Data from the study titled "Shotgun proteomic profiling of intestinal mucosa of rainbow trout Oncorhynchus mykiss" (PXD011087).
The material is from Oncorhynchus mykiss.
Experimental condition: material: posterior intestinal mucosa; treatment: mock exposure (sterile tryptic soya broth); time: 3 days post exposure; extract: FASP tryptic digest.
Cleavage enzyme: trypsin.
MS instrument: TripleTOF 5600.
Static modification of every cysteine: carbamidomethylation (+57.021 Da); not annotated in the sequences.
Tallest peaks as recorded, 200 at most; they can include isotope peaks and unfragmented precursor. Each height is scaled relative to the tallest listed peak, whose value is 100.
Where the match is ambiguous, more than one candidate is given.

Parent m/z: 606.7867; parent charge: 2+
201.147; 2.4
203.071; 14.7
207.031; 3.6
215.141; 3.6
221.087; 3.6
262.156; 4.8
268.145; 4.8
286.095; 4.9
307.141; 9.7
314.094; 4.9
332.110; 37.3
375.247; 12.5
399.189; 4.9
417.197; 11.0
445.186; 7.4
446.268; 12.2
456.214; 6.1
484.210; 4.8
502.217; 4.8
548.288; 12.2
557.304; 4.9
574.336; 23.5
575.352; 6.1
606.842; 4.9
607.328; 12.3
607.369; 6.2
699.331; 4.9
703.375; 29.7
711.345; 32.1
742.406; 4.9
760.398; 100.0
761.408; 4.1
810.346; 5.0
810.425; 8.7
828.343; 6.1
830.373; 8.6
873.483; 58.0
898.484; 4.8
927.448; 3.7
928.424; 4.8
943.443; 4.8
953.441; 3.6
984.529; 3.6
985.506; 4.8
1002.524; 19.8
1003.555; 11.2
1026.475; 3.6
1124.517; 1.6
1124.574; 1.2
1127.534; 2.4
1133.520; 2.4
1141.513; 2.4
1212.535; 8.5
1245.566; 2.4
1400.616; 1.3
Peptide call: ADESVYLQCK
Reliability: 0.90
Close rivals: none
Modifications: only the fixed ones; Theoretical neutral mass: 1211.5492 Da; Intensity explained: 14%; Bonds covered: 6 of 9; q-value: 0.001; Measured neutral mass: 1211.559 Da; Order taken from the database: E3-S4, L7-Q8, C9-K10
Annotated peaks: 307.14: y(2), 484.21: b(5)-H2O, 502.22: b(5), 548.29: y(4), 711.35: y(5), 810.43: y(6), 1026.48: y(8), 1141.51: y(9)